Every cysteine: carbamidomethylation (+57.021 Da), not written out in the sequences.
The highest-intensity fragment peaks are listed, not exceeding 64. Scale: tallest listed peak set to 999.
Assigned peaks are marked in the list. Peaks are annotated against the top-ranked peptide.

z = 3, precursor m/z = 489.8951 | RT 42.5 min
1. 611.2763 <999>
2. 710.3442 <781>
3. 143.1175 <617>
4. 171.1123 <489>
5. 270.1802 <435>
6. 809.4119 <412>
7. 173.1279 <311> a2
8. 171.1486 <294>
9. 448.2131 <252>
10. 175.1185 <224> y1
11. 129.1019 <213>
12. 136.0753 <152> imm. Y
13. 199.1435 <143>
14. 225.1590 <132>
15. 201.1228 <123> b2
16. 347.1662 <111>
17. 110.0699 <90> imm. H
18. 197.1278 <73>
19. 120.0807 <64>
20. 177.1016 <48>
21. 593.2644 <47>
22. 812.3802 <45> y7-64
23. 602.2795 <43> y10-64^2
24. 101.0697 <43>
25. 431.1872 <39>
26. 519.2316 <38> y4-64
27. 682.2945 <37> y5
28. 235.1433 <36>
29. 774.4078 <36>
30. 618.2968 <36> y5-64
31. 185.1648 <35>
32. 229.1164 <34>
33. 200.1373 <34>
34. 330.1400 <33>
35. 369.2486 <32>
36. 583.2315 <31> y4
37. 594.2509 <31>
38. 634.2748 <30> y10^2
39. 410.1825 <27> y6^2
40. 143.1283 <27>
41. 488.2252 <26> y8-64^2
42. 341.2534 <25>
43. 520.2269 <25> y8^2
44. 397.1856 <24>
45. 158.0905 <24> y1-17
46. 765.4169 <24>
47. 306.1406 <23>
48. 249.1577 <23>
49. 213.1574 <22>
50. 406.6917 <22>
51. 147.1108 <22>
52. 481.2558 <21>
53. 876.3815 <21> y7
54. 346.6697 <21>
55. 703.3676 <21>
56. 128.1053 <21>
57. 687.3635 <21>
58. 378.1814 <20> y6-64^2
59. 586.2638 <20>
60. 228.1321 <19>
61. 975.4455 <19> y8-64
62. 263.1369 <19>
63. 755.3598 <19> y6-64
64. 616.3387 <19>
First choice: TVDIYGHVTCM(ox)R (0.99)
Modified residues: oxidation on M11
Elemental formula: C61H98N18O20S2
Calculated monoisotopic mass: 1466.6646 Da
Error: -0.8 ppm
Intensity explained: 19%
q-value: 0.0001
Residues whose order the peaks leave open: T1-V2, D3-I4, T9-M11
Probably co-isolated: GIVVYTGDR [z=2] - b2 171.1123, b3 270.1802, y3 347.1662, b4 369.2486, y4 448.2131, y5 611.2763, y6 710.3442, y7 809.4119

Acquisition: Derived from Homo sapiens. Recorded for this sample: material: cells; treatment: bait: FLAG-S-USP46; extract: tandem affinity purification (anti-FLAG then S-protein). Proteolysis: trypsin. MS instrument: Q Exactive | fragmentation: HCD.